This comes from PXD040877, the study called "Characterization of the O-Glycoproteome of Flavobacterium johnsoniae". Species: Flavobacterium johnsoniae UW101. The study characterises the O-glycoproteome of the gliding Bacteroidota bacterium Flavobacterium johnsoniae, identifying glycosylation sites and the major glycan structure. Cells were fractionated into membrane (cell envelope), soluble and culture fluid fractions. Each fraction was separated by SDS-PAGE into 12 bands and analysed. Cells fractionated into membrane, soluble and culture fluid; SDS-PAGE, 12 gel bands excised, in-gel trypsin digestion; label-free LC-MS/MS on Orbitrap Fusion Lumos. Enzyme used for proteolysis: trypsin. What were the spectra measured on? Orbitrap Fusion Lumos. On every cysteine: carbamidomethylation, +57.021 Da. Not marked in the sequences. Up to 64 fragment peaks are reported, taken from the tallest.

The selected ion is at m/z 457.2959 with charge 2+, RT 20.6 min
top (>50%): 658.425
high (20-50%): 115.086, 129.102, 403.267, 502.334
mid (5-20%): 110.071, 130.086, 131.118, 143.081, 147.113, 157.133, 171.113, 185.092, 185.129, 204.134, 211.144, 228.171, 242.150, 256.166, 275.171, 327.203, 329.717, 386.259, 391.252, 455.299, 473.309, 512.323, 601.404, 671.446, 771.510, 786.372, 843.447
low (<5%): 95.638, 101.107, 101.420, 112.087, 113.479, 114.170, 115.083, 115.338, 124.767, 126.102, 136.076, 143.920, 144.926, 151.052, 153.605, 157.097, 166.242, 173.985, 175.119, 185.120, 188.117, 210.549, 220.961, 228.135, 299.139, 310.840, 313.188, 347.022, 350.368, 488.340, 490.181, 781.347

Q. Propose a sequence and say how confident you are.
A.
1) AALGVVKAGK: high

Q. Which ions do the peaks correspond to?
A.
101.107,immonium K
115.086,a2+
129.102,y1-H2O+
130.086,y1-NH3+
143.081,b2+
147.113,y1+
157.097,int(GV)
157.133,int(AL-CO)
171.113,int(LG)
185.129,int(AL)
204.134,y2+
228.171,a3+
242.150,int(ALG)
256.166,b3+
275.171,y3+
313.188,b4+
329.717,y7++
386.259,y8++
403.267,y4+
502.334,y5+
601.404,y6+
658.425,y7+
771.510,y8+